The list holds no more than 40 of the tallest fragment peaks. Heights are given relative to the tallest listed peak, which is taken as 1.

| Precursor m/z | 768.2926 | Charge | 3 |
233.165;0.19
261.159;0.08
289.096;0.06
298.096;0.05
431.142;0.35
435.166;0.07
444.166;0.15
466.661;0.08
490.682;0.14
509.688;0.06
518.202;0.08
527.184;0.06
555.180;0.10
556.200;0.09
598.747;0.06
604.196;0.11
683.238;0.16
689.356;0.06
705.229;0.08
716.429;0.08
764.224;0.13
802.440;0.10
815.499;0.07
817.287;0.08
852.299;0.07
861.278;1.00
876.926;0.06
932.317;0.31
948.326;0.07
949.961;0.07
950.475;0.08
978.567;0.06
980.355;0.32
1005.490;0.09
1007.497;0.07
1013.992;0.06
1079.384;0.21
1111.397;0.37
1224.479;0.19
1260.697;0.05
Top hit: YC[Carbamidomethyl]EHDFQMLFAPC[Carbamidomethyl]C[Carbamidomethyl]HQC[Carbamidomethyl]
Estimated confidence: 0.99
Not ruled out: none
Calculated mass: 2301.8523 Da | Bonds covered: 10 of 16 | Protein match: LIM and senescent cell antigen-like-containing domain protein 1 (LIMS1, P48059) | Position in protein: 58-74 | Taxon: Homo sapiens | Neutral mass: 2301.856 Da
Fragment matches: {"int(LF-CO)": 233.165, "int(LF)": 261.159, "y2-H2O+": 289.096, "int(C[Carbamidomethyl]H)": 298.096, "y6++": 431.142, "y3+": 444.166, "y7++": 466.661, "b7++": 490.682, "int(PC[Carbamidomethyl]C[Carbamidomethyl]H)": 555.180, "b8++": 556.200, "y4+": 604.196, "int(PC[Carbamidomethyl]C[Carbamidomethyl]HQ)": 683.238, "b5+": 705.229, "y5+": 764.224, "b6+": 852.299, "y6+": 861.278, "y7+": 932.317, "b7+": 980.355, "y8+": 1079.384, "b8+": 1111.397, "b9+": 1224.479}

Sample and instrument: The sample was taken from Homo sapiens. Sample details: material: peripheral blood mononuclear cell nuclear extract; treatment: none (nuclear proteome); extract: nuclear extract, FASP digest; method: label-free, SAX fractionation; fraction: SAX pH 4. Fragmented using HCD.